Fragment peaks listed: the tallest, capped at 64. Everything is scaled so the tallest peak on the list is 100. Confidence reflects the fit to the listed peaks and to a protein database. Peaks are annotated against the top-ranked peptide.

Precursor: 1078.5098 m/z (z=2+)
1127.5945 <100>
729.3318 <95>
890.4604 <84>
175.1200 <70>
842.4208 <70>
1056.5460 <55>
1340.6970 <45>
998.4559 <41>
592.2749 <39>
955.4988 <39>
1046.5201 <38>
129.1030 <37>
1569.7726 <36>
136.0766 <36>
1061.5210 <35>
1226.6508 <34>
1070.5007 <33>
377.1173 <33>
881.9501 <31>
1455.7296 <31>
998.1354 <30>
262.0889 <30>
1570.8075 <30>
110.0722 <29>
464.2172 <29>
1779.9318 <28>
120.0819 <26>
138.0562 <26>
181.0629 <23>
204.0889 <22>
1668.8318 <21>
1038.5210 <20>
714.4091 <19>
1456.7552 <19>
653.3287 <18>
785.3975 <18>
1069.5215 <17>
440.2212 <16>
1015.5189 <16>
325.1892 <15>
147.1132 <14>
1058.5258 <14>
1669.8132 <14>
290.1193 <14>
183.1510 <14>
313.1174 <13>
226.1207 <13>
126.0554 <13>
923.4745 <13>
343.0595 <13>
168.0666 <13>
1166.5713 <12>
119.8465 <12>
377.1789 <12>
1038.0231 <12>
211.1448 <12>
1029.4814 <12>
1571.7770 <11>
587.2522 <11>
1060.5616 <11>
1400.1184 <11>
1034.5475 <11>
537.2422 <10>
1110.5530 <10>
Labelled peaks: 175.1200 is y1 +R; 377.1789 is y3 +SD; 464.2172 is y4 +S; 592.2749 is y5 +Q; 729.3318 is y6 +H; 842.4208 is y7 +L; 955.4988 is y8 +L; 1056.5460 is y9 +T; 1127.5945 is y10 +A; 1226.6508 is y11 +V; 1340.6970 is y12 +N; 1455.7296 is y13 +D; 1569.7726 is y14 +N; 785.3975 is y14^2; 1779.9318 is y16 +PL; 890.4604 is y16^2; 262.0889 is b2 +NM[Oxidation]; 377.1173 is b3 +D; 587.2522 is b5 +PL; 1038.5210 is y9-H2O; 1110.5530 is y10-NH3; 881.9501 is y16-NH3^2; 313.1174 is b3-CH4SO; 1046.5201 is prec-CH4SO^2; 1069.5215 is prec-H2O^2; 183.1510 is internal-PL-CO; 211.1448 is internal-PL; 325.1892 is internal-PLN; 653.3287 is internal-PLNDNV; 110.0722 is imm H
Candidate sequences:
* NM[Oxidation]DPLNDNVATLLHQSSDR	high
Mods: oxidation on M2 | Elemental formula: C87H142N28O34S | Cleavages seen: 15 of 18 | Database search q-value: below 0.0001 | Protein match: Myosin-10 (MYH10, P35580) | Position in protein: 595-613 | Measured neutral mass: 2155.005 Da

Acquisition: Derived from Homo sapiens. The study asks how the expression level of the dominant keratin 14 R125P mutation, which causes epidermolysis bullosa simplex, reshapes the adhesome and matrisome. Integrin adhesion complexes were isolated from isogenic human keratinocyte lines expressing defined ratios of wild-type and mutant K14 and quantified by label-free spectral-count proteomics. Sample details: material: integrin adhesion complexes from keratinocytes; time: 72 h culture; extract: DTBP-crosslinked integrin adhesion complex isolation, in-gel trypsin digestion. Proteolytic enzyme: trypsin. Mass spectrometer: Q Exactive HF.